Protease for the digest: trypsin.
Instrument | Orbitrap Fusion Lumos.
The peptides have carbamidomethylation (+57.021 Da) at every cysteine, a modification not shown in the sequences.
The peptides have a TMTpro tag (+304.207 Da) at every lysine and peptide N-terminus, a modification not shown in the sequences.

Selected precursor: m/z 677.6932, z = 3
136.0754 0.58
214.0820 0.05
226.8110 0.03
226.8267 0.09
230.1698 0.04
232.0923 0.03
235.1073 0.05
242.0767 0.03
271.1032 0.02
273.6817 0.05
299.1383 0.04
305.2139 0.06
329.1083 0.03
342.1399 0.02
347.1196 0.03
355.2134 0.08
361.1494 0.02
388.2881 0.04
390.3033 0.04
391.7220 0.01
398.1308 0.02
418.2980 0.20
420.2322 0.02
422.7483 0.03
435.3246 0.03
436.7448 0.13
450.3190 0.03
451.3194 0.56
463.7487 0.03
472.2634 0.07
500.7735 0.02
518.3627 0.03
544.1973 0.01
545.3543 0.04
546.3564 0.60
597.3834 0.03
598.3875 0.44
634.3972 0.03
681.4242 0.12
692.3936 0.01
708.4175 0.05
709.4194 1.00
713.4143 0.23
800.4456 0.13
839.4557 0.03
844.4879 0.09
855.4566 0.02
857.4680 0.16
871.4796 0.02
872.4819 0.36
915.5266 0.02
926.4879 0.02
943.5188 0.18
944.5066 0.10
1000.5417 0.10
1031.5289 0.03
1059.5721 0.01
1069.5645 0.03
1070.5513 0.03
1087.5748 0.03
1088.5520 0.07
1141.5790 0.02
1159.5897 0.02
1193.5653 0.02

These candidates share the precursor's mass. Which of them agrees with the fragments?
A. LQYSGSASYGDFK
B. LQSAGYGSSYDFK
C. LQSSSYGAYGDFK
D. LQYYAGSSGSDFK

D fits best.

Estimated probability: 99%
Peaks accounted for: 451.3194 -> y1 | 598.3875 -> y2 | 713.4143 -> y3 | 800.4456 -> y4 | 857.4680 -> y5 | 944.5066 -> y6 | 1031.5289 -> y7 | 1088.5520 -> y8 | 1159.5897 -> y9 | 418.2980 -> b1 | 546.3564 -> b2 | 709.4194 -> b3 | 872.4819 -> b4 | 943.5188 -> b5 | 1000.5417 -> b6 | 1087.5748 -> b7 | 391.7220 -> y4-H2O(2+) | 839.4557 -> y5-H2O | 420.2322 -> y5-H2O(2+) | 463.7487 -> y6-H2O(2+) | 1141.5790 -> y9-H2O | 692.3936 -> b3-NH3 | 855.4566 -> b4-NH3 | 926.4879 -> b5-NH3 | 1069.5645 -> b7-H2O | 1070.5513 -> b7-NH3 | 390.3033 -> a1 | 518.3627 -> a2 | 681.4242 -> a3 | 844.4879 -> a4 | 915.5266 -> a5 | 1059.5721 -> a7 | 214.0820 -> internal GSS-H2O | 232.0923 -> internal GSS | 235.1073 -> internal YA | 347.1196 -> internal SGSD | 136.0754 -> imm Y | 305.2139 -> whole tag